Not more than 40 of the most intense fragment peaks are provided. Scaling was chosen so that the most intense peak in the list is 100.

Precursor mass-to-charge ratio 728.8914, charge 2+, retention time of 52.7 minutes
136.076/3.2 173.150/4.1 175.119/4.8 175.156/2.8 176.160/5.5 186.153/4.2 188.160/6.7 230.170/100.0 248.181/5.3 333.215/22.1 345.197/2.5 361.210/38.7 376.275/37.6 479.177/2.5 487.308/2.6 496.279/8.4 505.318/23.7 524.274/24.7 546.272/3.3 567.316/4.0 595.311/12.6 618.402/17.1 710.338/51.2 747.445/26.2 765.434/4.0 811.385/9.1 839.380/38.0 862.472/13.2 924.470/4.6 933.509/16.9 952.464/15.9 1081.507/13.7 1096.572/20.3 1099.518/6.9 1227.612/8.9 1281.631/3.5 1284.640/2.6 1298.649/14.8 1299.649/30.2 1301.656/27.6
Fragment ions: 376.28 -> y1 +K(+229.16), 505.32 -> y2 +E, 618.40 -> y3 +I, 747.45 -> y4 +E, 862.47 -> y5 +D, 933.51 -> y6 +A, 1096.57 -> y7 +Y, 361.21 -> b1 +(+229.16)-M, 524.27 -> b2 +Y, 595.31 -> b3 +A, 710.34 -> b4 +D, 839.38 -> b5 +E, 952.46 -> b6 +I, 1081.51 -> b7 +E, 487.31 -> y2-H2O, 333.22 -> a1, 496.28 -> a2, 567.32 -> a3, 811.39 -> a5, 924.47 -> a6, 479.18 -> int. YADE, 136.08 -> imm(Y), 230.17 -> cleaved tag
Peptide: (+229.16)-MYADEIEK(+229.16) (prob. 99%)
PTMs: a TMT 6/10/11-plex tag on the N-terminus and a TMT 6/10/11-plex tag on K8
Calculated monoisotopic mass: 1455.7685 Da
Share of listed intensity explained: 79%
Backbone bonds with an ion: 7 of 7
Source protein: Very long-chain-fatty-acid--CoA ligase bubblegum (bgm, Q9V3S9)
Residues: 656-663
Taxon: Drosophila melanogaster
Precursor neutral mass: 1455.768 Da
Stretches of unproven order: none

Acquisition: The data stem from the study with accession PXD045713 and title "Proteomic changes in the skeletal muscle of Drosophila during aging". Taxonomy: Drosophila melanogaster. Sample details: run type: fraction series; strain: w1118; material: thorax (skeletal muscle), male; mixed conditions: age 1 week and 8 weeks; fraction: 10. The sample was digested using trypsin. Instrument: Orbitrap Fusion; fragmentation: HCD.